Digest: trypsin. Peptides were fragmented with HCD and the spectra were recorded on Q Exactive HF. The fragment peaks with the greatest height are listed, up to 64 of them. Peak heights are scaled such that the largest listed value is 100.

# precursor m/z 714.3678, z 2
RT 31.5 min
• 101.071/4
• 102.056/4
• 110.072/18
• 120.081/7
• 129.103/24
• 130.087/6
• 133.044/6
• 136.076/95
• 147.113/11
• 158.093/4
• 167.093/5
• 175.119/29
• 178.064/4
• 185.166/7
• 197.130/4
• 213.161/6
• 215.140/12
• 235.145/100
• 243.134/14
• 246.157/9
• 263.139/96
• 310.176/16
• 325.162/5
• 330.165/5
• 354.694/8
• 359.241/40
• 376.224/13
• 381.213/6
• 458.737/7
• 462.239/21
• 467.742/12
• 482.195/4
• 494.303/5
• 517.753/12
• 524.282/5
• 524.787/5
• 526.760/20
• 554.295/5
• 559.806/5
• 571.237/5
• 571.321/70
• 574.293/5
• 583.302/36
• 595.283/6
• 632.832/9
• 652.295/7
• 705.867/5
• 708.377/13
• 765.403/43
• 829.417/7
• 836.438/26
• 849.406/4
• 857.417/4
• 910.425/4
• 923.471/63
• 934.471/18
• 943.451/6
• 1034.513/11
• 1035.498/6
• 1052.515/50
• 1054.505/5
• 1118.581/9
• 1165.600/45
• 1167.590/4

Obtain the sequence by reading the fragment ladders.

The precursor m/z of 714.3678 at charge 2+ translates to a neutral mass of 1426.721 Da.

y series from the C-terminal end, starting value H2O + H+ (19.018):
y1 175.119: +156.101 = R
y2 246.157: +71.038 = A
y3 359.241: +113.084 = L/I
y5 571.321: +212.080 = a gap that fits D + P (order open)
y6 708.377: +137.056 = H
y7 765.403: +57.026 = G
y8 836.438: +71.035 = A
y9 923.471: +87.033 = S
y10 1052.515: +129.044 = E
y11 1165.600: +113.085 = L/I
Last y ion to whole peptide (MH+): 262.13 = a gap that fits V + Y (order open)

The b series is read from the N-terminus and starts from a proton (1.007):
b2 263.139: +262.132 = a gap that fits V + Y (order open)
b3 376.224: +113.085 = L/I
b? 857.417: +481.193 = a stretch that the mass alone does not identify

Result: (262.132 Da)LESAGH(212.080 Da)LAR, incomplete where a mass is shown. Mass does not tell L from I, so L stands for either.

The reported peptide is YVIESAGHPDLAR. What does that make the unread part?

262.132 Da is YV, whose residues add up to 262.132.
212.080 Da is PD, whose residues add up to 212.080.
Calculated mass 1426.720 Da; observed 1426.721 Da.

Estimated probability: 99%
Peak annotations: Imm-E at 102.056; Imm-H at 110.072; Imm-Y at 136.076; y1-NH3+ at 158.093; y1+ at 175.119; int VI-CO at 185.166; int VI at 213.161; int IE-CO at 215.140; a2+ at 235.145; int IE at 243.134; y2+ at 246.157; b2+ at 263.139; int IES at 330.165; y6++ at 354.694; y3+ at 359.241; b3+ at 376.224; y9++ at 462.239; y10-H2O++ at 517.753; y10++ at 526.760; y5-NH3+ at 554.295; y5+ at 571.321; b5-H2O+ at 574.293; y11++ at 583.302; y12++ at 632.832; y6+ at 708.377; y7+ at 765.403; a8+ at 829.417; y8+ at 836.438; b8+ at 857.417; y9+ at 923.471; y10-H2O+ at 1034.513; y10+ at 1052.515; y11+ at 1165.600